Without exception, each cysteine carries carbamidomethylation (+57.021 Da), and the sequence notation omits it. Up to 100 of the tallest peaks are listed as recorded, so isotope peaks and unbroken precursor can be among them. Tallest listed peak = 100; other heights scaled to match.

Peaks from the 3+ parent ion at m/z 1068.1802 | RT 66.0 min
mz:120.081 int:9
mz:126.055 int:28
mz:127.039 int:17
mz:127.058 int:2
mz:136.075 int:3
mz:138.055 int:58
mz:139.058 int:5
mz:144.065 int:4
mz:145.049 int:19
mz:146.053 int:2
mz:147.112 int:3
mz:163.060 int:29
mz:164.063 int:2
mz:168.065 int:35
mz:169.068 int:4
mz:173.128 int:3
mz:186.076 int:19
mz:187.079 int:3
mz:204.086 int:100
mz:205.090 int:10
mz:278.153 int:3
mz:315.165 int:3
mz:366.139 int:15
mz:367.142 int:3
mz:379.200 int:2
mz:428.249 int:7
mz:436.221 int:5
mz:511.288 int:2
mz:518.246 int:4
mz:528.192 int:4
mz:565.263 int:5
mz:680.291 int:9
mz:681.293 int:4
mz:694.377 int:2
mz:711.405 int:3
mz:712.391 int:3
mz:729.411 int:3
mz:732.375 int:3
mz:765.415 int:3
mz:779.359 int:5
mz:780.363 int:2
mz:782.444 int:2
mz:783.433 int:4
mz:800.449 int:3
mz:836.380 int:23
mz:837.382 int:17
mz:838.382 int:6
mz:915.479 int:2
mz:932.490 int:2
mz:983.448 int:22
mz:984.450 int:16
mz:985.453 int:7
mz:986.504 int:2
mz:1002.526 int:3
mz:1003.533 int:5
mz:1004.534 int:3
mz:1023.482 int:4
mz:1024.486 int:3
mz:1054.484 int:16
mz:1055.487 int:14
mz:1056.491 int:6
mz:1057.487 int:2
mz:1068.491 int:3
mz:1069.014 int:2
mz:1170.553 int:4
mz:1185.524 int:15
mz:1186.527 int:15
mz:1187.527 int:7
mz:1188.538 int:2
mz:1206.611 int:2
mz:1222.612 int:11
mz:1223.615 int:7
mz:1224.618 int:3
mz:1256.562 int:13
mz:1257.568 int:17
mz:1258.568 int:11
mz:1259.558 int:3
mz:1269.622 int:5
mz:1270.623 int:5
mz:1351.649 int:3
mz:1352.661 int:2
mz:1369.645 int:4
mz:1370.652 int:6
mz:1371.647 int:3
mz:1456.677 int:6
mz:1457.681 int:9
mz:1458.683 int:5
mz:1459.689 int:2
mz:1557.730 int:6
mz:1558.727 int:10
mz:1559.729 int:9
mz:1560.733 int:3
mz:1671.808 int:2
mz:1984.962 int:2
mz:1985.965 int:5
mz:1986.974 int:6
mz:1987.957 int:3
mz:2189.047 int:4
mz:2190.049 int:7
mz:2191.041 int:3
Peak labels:
y10	1222.612
y11 +E	1351.649
b10	1023.482
b11 +F	1170.553
b12 +V	1269.622
b15-H2O	1558.727
immonium F	120.081
immonium Y	136.075
b10 M+1	1024.486
y10 M+1	1223.615
y10 M+2	1224.618
b12 M+1	1270.623
y11 M+1	1352.661
b15-H2O M+1	1559.729
b15-H2O M+2	1560.733
Proposed sequence: [Acetyl]-SSSGAQLHNVFVYGSFQEPDVTYVMLER (90%)
Formula: C143H212N36O46S | Error: +3.5 ppm | Matched intensity: 10% | Source protein: Putative gamma-glutamylcyclotransferase (BnaC06g12680D, A0A078FBA0)

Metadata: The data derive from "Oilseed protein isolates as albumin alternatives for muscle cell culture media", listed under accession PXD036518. The study tests bulk oilseed protein isolates from rapeseed, cottonseed and soybean as cheap replacements for recombinant albumin in serum-free media for bovine muscle stem cells. The isolates were characterized by shotgun proteomics to relate their protein composition to their function in culture. Recorded for this sample: organism: Brassica napus; material: rapeseed protein isolate; extract: alkaline extraction, acid precipitation, soluble at pH 7.2, ultrafiltration 3 kDa. Enzyme used for proteolysis: trypsin. Spectra were recorded on Orbitrap Exploris 480 using HCD fragmentation.